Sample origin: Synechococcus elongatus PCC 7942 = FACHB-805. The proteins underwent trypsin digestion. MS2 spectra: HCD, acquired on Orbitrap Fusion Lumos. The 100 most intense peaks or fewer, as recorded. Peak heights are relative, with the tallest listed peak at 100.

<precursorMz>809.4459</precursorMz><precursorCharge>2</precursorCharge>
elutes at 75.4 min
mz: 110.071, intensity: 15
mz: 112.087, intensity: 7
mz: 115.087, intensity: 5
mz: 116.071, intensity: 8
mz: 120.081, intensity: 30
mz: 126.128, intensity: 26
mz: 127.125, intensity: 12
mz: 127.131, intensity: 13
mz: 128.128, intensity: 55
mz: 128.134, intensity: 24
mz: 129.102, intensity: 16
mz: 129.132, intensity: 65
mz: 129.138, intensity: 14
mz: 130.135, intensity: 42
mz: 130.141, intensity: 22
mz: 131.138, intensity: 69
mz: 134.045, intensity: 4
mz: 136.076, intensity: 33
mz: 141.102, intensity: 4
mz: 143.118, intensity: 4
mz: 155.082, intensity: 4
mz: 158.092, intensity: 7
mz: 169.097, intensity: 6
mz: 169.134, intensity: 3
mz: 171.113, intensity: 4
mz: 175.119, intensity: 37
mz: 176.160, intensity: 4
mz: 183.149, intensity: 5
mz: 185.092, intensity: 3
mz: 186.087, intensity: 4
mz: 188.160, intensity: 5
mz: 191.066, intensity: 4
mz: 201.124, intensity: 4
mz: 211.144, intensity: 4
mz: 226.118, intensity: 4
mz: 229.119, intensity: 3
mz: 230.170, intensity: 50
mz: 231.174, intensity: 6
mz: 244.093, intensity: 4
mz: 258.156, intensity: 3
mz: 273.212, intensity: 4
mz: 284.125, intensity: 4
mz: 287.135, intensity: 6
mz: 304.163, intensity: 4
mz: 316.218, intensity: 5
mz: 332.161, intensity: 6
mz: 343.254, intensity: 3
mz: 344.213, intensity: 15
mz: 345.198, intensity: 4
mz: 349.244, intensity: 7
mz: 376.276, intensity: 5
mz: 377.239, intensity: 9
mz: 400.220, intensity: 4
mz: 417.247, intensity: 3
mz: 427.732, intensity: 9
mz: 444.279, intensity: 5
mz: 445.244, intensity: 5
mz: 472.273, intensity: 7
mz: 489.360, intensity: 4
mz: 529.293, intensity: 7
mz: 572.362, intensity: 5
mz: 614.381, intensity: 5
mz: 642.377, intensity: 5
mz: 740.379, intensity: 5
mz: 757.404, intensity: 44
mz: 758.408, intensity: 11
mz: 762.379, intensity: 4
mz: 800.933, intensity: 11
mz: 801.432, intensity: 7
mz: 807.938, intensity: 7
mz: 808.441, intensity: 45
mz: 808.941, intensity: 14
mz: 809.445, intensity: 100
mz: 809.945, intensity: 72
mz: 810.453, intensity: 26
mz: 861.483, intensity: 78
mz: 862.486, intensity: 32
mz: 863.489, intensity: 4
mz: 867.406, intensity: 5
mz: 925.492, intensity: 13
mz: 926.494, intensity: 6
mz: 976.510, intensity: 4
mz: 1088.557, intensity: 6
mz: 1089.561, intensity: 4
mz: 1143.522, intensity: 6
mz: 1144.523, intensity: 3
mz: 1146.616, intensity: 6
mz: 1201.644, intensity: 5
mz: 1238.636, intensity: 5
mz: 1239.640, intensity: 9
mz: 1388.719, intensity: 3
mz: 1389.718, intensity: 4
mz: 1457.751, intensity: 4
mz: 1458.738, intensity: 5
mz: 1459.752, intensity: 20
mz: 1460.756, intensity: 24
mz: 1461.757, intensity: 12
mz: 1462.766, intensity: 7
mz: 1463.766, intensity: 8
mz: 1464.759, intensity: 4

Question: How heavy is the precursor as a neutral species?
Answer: From (m/z − 1.00728) × 2 we get 1616.877 Da.

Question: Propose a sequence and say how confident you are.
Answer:
#1 [TMT6plex]-NQGIDPAYLIER [99%]

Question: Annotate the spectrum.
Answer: {"112.087": "Imm-R-NH3", "126.128": "tag reporter", "127.125": "tag reporter", "127.131": "tag reporter", "128.128": "tag reporter", "128.134": "tag reporter", "129.132": "tag reporter", "129.138": "tag reporter", "130.135": "tag reporter", "130.141": "tag reporter", "131.138": "tag reporter", "136.076": "Imm-Y", "141.102": "PA-CO internal", "143.118": "GI-CO internal", "158.092": "y1-NH3", "169.097": "PA internal", "171.113": "GI internal", "175.119": "y1", "186.087": "QG internal", "201.124": "ID-CO internal", "229.119": "ID internal", "230.170": "intact tag", "231.174": "intact tag isotope", "284.125": "DPA internal", "287.135": "y2-NH3", "304.163": "y2", "316.218": "a1", "332.161": "PAY internal", "344.213": "b1", "400.220": "y3-NH3", "417.247": "y3", "444.279": "a2", "445.244": "PAYL internal", "472.273": "b2", "529.293": "b3", "614.381": "a4", "642.377": "b4", "740.379": "b5-NH3", "757.404": "b5", "758.408": "b5 isotope", "800.933": "precursor-NH3^2", "801.432": "precursor-NH3^2 isotope", "809.445": "precursor^2", "809.945": "precursor^2 isotope", "810.453": "precursor^2 2nd isotope", "861.483": "y7", "862.486": "y7 isotope", "863.489": "y7 2nd isotope", "925.492": "b7", "926.494": "b7 isotope", "976.510": "y8", "1088.557": "b8", "1089.561": "b8 isotope", "1146.616": "y10", "1201.644": "b9"}

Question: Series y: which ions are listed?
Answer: y1, y2, y3, y7, y8 and y10.

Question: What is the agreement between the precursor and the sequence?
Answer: Error in ppm: +2.9 (calculated m/z 809.4435).